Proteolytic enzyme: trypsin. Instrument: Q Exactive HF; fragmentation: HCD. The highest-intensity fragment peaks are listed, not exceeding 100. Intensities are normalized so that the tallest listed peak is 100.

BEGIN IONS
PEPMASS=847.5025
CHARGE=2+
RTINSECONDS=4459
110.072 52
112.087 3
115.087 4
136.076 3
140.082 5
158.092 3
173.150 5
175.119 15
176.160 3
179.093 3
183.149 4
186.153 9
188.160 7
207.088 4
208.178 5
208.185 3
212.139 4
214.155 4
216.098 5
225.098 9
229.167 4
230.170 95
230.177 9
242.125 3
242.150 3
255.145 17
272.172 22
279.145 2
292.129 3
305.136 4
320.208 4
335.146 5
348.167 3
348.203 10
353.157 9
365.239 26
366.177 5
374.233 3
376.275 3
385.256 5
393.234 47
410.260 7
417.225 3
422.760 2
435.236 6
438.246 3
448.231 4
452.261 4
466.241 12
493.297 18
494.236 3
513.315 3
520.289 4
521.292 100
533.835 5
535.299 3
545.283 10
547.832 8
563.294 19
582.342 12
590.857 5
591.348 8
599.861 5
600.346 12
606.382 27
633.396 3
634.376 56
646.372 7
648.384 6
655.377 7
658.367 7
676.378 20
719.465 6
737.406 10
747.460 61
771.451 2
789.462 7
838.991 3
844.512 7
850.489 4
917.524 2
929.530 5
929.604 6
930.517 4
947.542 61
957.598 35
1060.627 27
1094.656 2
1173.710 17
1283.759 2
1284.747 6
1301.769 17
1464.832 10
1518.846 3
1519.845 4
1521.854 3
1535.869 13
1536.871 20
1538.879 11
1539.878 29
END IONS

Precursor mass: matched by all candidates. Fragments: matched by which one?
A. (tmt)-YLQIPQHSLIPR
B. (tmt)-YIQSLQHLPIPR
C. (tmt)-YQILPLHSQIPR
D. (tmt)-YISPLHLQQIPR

Option C, (tmt)-YQILPLHSQIPR.

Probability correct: 0.99
Peak identities:
110.072	imm(H)
112.087	imm(R-NH3)
136.076	imm(Y)
158.092	y(1)-NH3
175.119	y(1)
207.088	internal HS-H2O
214.155	internal QI-CO
216.098	internal SQ
225.098	internal HS
230.170	whole tag
242.150	internal QI
255.145	y(2)-NH3
272.172	y(2)
335.146	internal HSQ-H2O
348.203	internal PLH
353.157	internal HSQ
365.239	a(1)
385.256	y(3)
393.234	b(1)
435.236	internal PLHS
466.241	internal LHSQ
493.297	a(2)
513.315	y(4)
521.292	b(2)
547.832	b(7)^2
563.294	internal PLHSQ
591.348	b(8)^2
600.346	y(5)
606.382	a(3)
634.376	b(3)
646.372	b(9)-H2O^2
655.377	b(9)^2
676.378	internal PLHSQI
719.465	a(4)
737.406	y(6)
747.460	b(4)
838.991	p-NH3^2
844.512	b(5)
850.489	y(7)
929.530	y(8)-H2O
929.604	a(6)
930.517	y(8)-NH3
947.542	y(8)
957.598	b(6)
1060.627	y(9)
1094.656	b(7)
1173.710	y(10)
1283.759	y(11)-H2O
1284.747	y(11)-NH3
1301.769	y(11)